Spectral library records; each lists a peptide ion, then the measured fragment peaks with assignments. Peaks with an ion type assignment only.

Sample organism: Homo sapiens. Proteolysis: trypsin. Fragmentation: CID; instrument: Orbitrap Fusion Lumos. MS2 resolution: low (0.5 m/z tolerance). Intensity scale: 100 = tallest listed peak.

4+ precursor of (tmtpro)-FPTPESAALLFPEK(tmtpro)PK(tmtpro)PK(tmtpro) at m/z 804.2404
(451.26 : 9) y1+; (452.30 : 12) b1+; (517.95 : 10) b7++; (539.47 : 6) y4++; (553.41 : 45) b8++; (609.88 : 19) b9++; (650.32 : 14) b3+; (666.19 : 11) y9+++ or b10++; (703.88 : 9) y10+++; (747.45 : 11) b4+
(779.45 : 7) b12-H2O++; (868.65 : 100) y7++; (921.60 : 9) y17+++; (941.92 : 41) y8++; (963.57 : 5) b6+; (998.75 : 21) y9++; (1069.28 : 6) b14++; (1077.63 : 11) y4+; (1105.67 : 9) b8+; (1126.48 : 5) y12++
Estimated probability: 99%

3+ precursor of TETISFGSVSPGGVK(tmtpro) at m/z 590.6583
(275.79 : 6) y2++; (381.38 : 98) y5++; (424.83 : 100) y6++; (427.22 : 6) b4-H2O+; (445.24 : 7) b4+; (451.35 : 67) y1+; (452.42 : 12) y1+ iso1; (474.45 : 16) y7++; (505.40 : 8) b10++; (517.73 : 24) y8++
(532.20 : 6) b5+; (546.37 : 56) y9++; (550.33 : 6) y2+; (581.97 : 31) b12++; (619.77 : 14) y10++; (651.54 : 18) b14-H2O++; (660.59 : 30) b14++; (663.53 : 27) y11++; (679.38 : 16) b6+; (680.35 : 5) b6+ iso1
(718.39 : 5) b7-H2O+; (736.38 : 10) b7+; (761.43 : 8) y5+; (904.42 : 12) b9-H2O+; (905.44 : 8) b9-H2O+ iso1; (922.45 : 23) b9+; (923.44 : 12) b9+ iso1; (1009.48 : 21) b10+; (1010.43 : 7) b10+ iso1
Estimated probability: 99%